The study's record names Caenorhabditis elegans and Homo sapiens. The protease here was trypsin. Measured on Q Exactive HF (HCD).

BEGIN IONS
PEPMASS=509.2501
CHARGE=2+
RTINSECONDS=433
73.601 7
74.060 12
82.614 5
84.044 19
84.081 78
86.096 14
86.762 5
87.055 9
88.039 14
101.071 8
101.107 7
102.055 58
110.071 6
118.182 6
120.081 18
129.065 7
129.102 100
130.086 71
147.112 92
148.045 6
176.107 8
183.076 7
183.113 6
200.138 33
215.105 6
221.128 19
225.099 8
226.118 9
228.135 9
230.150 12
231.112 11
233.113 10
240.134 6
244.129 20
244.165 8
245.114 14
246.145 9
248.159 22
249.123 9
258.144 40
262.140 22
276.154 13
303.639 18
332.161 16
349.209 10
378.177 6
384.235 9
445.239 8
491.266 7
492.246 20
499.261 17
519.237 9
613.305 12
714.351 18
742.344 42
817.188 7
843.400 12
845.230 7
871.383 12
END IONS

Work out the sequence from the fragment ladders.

A precursor at m/z 509.2501 with charge 2+ means a neutral mass of 1016.486 Da.

Take water plus a proton (19.018) as the start and read the y series from the C-terminus:
y1 147.112: +128.094 = K
y2 276.154: +129.042 = E
y4 519.237: +243.083 = tentatively D + Q, or E + N, or G + W, order unknown
From the last y ion to the intact peptide (MH+): 498.26 = a stretch of undetermined residues

b-ion ladder, read starting at the N-terminus, from a single proton (1.007):
b2 228.135: +227.128 = tentatively A + R, or L/I + N, or Q + V, order unknown
b3 384.235: +156.100 = R
b4 499.261: +115.026 = D
b5 613.305: +114.044 = N
b6 742.344: +129.039 = E
b7 871.383: +129.039 = E
Subtracting water and the last b ion from MH+: 128.10 = K

Together the steps give [227.128 Da]RDNEEK, with each open stretch written as its mass.

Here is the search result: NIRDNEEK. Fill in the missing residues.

NI accounts for the 227.128 gap (calc. 227.127).
Total: 1016.489 Da calculated, 1016.486 Da from the precursor.

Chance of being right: 0.98
Assigned peaks:
  129.102 y1-H2O
  147.112 y1
  84.081 imm K-NH3
  130.086 y1-NH3
  102.055 imm E
  742.344 b6
  258.144 y2-H2O
  200.138 a2
  84.044 imm E-H2O
  714.351 a6
  499.261 b4
  88.039 imm D
  86.096 imm L/I
  276.154 y2
  871.383 b7
  613.305 b5
  87.055 a1
  228.135 b2
  519.237 y4
  384.235 b3
  101.107 imm K